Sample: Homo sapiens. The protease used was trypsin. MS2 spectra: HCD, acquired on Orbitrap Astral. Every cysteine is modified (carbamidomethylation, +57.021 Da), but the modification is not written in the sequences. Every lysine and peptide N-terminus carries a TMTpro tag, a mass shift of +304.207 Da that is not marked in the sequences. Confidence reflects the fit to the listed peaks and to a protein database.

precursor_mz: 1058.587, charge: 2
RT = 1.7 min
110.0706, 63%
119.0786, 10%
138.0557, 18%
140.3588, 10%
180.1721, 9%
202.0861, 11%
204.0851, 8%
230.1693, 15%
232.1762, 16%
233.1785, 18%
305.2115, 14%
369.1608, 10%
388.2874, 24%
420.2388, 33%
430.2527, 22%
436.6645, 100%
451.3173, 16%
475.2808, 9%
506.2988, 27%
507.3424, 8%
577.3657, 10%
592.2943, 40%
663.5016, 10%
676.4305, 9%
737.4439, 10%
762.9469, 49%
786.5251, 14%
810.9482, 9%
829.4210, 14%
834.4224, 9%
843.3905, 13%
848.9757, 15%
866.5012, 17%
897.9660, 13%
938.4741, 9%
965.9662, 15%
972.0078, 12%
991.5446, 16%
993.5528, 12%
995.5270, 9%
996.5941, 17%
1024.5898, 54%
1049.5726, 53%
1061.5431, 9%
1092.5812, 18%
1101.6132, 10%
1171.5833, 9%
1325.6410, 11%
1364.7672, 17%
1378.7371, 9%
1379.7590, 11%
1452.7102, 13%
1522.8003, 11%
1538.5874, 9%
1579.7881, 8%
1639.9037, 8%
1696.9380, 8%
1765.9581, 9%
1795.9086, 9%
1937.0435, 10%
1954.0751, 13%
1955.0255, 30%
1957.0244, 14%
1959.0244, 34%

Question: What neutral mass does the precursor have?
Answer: Neutral mass = 2 × (m/z − 1.00728) = 2115.159 Da.

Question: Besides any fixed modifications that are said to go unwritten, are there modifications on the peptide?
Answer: The answer is no.

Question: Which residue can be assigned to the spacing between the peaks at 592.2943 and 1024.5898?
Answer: The peaks are 432.2955 apart, matching lysine (K) with a TMTpro tag with residue mass 432.3021.

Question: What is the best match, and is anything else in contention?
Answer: DGDKPEETQGK (very high)

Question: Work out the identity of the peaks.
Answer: {"305.2115": "whole tag", "420.2388": "b1", "451.3173": "y1", "592.2943": "b3", "737.4439": "y4", "762.9469": "y8++", "848.9757": "y10++", "866.5012": "y5", "995.5270": "y6", "996.5941": "a4", "1024.5898": "b4", "1049.5726": "prec-H2O++", "1092.5812": "y7", "1639.9037": "y9", "1696.9380": "y10"}

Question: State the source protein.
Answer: Neutral alpha-glucosidase AB (GANAB, Q14697), residues 207 to 217.

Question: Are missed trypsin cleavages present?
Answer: None were missed.